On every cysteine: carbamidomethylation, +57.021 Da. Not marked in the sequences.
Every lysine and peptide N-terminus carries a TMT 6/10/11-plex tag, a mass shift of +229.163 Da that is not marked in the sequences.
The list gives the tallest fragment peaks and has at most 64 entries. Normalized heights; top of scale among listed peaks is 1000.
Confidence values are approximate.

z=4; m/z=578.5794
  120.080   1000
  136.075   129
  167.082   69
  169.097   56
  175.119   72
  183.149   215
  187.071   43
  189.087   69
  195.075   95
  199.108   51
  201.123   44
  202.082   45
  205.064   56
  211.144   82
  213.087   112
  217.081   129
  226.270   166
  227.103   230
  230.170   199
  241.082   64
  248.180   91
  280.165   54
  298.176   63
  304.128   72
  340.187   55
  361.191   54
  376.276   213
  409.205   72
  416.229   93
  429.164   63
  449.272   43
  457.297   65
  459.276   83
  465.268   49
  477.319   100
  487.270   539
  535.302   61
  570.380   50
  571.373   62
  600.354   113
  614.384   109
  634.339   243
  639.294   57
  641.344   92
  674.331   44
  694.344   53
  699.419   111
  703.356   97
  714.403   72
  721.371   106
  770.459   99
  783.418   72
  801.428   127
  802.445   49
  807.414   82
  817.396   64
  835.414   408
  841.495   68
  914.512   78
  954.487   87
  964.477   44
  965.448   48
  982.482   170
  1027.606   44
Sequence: INLEAAELGEISDIHTK
Confidence: 0.90
Mods: only the fixed ones; Chemical formula: C96[13C]8H173N23[15N]2O33; Calculated mass: 2310.2837 Da; Precursor error: +2.1 ppm; Matched intensity: 14%; From protein: Serine/threonine-protein kinase TBK1 (TBK1, Q9UHD2); Position in protein: 488-504; Protein's organism: Homo sapiens
Labelled peaks:
- y1, 376.276
- cleaved tag, 230.170
- b4, 699.419
- y3, 614.384
- y2, 477.319
- b5, 770.459
- b6, 841.495
- b2, 457.297
- b3, 570.380
- y6²⁺, 465.268

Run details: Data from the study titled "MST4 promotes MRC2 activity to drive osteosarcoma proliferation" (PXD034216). Derived from Homo sapiens. Conditions of this sample: strain: SaOS-2; material: osteosarcoma cells; tmt mix: MST4 overexpression and empty vector control, three replicates each. The proteins underwent trypsin digestion. Mass spectrometer: Orbitrap Fusion. Fragmentation method: HCD.